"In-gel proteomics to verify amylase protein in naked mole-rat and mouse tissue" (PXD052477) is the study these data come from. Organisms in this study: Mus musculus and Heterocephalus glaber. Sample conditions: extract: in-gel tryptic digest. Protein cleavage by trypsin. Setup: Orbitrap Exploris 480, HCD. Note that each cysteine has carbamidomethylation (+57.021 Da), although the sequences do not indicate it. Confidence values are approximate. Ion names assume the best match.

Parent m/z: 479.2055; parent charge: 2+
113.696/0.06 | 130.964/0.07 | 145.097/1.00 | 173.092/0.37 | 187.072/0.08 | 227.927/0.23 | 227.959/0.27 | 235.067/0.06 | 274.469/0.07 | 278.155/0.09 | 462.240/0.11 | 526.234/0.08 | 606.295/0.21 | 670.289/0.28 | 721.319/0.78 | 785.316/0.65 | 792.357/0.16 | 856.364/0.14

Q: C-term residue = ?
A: It is lysine (K).

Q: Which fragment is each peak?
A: 278.155 is y(2)+ +MK, 526.234 is y(4)+ +TM[Oxidation], 670.289 is y(6)+ +GS, 785.316 is y(7)+ +D, 856.364 is y(8)+ +A, 173.092 is b(2)+ +TA, 462.240 is y(4)-CH4SO+, 606.295 is y(6)-CH4SO+, 721.319 is y(7)-CH4SO+, 792.357 is y(8)-CH4SO+, 145.097 is a(2)+, 187.072 is AD internal

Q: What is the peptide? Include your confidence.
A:
#1 TADGSTM[Oxidation]MK - 0.85
#2 TADGSTMM[Oxidation]K - 0.15

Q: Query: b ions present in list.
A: b2.

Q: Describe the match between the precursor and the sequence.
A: The theoretical m/z is 479.2044, which gives an error of +2.2 ppm.

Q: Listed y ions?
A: y2, y4, y6, y7 and y8.